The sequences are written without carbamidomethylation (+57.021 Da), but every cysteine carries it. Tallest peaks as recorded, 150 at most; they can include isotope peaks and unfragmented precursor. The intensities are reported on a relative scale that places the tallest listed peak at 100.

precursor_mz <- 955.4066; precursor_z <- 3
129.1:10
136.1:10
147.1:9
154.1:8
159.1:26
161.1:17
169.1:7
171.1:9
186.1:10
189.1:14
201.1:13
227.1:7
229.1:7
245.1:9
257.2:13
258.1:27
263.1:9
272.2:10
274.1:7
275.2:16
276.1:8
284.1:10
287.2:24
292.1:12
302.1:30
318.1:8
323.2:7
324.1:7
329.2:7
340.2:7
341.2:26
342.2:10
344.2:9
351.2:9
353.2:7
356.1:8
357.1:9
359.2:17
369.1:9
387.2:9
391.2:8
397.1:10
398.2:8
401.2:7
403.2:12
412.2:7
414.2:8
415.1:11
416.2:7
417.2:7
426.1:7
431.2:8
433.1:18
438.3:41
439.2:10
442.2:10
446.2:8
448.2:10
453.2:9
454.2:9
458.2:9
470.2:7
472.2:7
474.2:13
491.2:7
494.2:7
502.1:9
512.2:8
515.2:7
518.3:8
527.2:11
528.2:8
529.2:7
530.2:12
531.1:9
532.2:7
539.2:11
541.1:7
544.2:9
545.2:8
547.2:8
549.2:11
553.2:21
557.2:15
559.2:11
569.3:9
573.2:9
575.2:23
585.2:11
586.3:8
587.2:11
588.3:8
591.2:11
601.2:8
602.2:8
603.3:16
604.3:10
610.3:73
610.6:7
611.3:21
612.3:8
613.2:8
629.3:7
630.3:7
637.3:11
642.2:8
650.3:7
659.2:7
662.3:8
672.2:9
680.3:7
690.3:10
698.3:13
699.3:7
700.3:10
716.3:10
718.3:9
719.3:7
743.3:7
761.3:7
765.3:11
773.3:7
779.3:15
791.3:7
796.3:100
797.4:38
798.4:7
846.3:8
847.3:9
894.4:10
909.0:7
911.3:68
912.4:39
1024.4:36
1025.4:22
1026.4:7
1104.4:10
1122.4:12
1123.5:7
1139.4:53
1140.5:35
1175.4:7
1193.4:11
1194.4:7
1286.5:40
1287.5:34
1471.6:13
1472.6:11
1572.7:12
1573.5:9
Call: GMEDGIDEGMSAVTGQFDIDWGDYQK 0.99
Mods: none; Molecular formula: C122H178N30O46S2; Precursor mass error: +0.9 ppm; Share of listed intensity explained: 50%; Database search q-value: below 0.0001; Protein: Ferredoxin--NADP reductase (Tery_3658, Q10YF4); Residues: 367-392; Stretches of unproven order: G1-M2, G5-I6, G9-S11, G15-Q16
Marked peaks: 147.1 y1, 275.2 y2, 438.3 y3, 553.2 y4, 610.3 y5, 796.3 y6, 911.3 y7, 1024.4 y8, 1139.4 y9, 1286.5 y10, 1471.6 y12, 1572.7 y13, 189.1 b2, 318.1 b3, 433.1 b4, 603.3 b6, 718.3 b7, 847.3 b8, 1122.4 b11, 1193.4 b12, 257.2 y2-H2O, 258.1 y2-NH3, 779.3 y6-NH3, 171.1 b2-H2O, 415.1 b4-H2O, 472.2 b5-H2O, 585.2 b6-H2O, 700.3 b7-H2O, 1175.4 b12-H2O, 161.1 a2, 575.2 a6, 690.3 a7, 136.1 immonium Y, 159.1 immonium W, 439.2 y3 isotope, 797.4 y6 isotope, 912.4 y7 isotope, 1025.4 y8 isotope, 1123.5 b11 isotope, 1140.5 y9 isotope, 1194.4 b12 isotope, 1287.5 y10 isotope, 1472.6 y12 isotope, 1573.5 y13 isotope

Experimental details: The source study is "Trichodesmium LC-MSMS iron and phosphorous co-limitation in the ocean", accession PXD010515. Biological source: Trichodesmium erythraeum IMS101. Conditions of this sample: strain: IMS101. Digestion protease: trypsin. These spectra were measured on Orbitrap Fusion. MS2 resolution: low (0.5 m/z tolerance).